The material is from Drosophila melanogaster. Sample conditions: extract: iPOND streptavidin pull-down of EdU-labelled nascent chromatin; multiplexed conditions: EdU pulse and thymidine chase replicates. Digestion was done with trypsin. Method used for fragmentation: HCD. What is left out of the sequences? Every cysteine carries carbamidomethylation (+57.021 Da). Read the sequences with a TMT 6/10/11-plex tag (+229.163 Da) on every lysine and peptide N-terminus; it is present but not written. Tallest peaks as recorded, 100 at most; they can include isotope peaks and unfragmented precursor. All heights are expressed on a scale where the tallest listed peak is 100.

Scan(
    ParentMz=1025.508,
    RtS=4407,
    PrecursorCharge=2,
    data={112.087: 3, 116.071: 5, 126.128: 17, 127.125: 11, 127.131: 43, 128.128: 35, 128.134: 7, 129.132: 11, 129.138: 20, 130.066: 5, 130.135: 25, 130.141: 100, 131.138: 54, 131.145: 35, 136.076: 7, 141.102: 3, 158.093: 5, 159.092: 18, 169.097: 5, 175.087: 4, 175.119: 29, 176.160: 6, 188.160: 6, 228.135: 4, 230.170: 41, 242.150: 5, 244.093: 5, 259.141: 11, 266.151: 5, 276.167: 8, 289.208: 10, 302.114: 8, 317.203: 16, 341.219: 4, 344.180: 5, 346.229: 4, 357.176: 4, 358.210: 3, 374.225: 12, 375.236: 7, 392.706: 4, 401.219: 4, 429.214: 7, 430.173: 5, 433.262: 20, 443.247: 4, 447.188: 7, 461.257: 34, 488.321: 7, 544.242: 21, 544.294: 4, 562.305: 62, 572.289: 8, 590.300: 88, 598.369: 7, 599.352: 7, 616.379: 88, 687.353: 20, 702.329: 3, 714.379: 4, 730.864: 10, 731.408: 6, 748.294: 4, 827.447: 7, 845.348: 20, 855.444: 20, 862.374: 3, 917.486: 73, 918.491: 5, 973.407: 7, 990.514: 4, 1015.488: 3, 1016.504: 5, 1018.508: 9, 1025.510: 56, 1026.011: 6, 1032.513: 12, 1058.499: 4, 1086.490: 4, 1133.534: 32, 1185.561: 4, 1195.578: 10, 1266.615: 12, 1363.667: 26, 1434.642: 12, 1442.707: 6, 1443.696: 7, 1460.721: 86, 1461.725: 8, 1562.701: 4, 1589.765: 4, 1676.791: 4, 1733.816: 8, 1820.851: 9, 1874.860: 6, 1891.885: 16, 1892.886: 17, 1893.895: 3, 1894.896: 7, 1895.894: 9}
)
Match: SGSEPPAYDWDQLVTR
ID confidence: 99%
Mods: only the fixed ones; Formula: C88[13C]4H137N22[15N]O30; Calculated mass: 2049.0006 Da; Explained intensity: 90%; Observed mass: 2049.001 Da; Residues the ladder does not order: none
Fragment annotation: 130.14: reporter | 590.30: b4 | 616.38: y5 | 1460.72: y12 | 917.49: y7 | 562.31: a4 | 1025.51: precursor++ | 131.14: reporter | 127.13: reporter | 230.17: cleaved tag | 131.15: reporter | 128.13: reporter | 461.26: b3 | 1133.53: b9 | 175.12: y1 | 1363.67: y11 | 130.14: reporter | 544.24: internal-PPAYD | 129.14: reporter | 433.26: a3 | 855.44: b7 | 687.35: b5 | 159.09: imm. W | 126.13: reporter | 317.20: b1 | 1434.64: b11 | 374.23: b2 | 1266.62: y10 | 1032.51: y8 | 127.13: reporter | 129.13: reporter | 259.14: y2-NH3 | 1195.58: y9 | 289.21: a1 | 730.86: y12++ | 1018.51: b8 | 276.17: y2 | 1461.73: y12 13C | 302.11: internal-DW | 1733.82: y15 | 572.29: b4-H2O | 1443.70: y12-NH3 | 136.08: imm. Y | 447.19: internal-PAYD | 128.13: reporter | 827.45: a7 | 488.32: y4 | 599.35: y5-NH3 | 429.21: internal-PPAY | 598.37: y5-H2O | 375.24: y3 | 1442.71: y12-H2O | 731.41: y6 | 1026.01: precursor++ 13C | 244.09: internal-DQ | 266.15: internal-PPA | 430.17: internal-WDQ | 1016.50: precursor-H2O++ | 158.09: y1-NH3 | 918.49: y7 13C | 242.15: internal-QL | 169.10: internal-PA | 346.23: a2 | 1562.70: b12 | 1589.77: y13 | 748.29: internal-PAYDWD | 357.18: internal-DQL | 341.22: internal-QLV | 990.51: a8 | 1676.79: y14 | 443.25: b3-H2O | 714.38: y6-NH3 | 141.10: internal-PA-CO | 358.21: y3-NH3 | 1015.49: y8-NH3 | 112.09: imm. R-NH3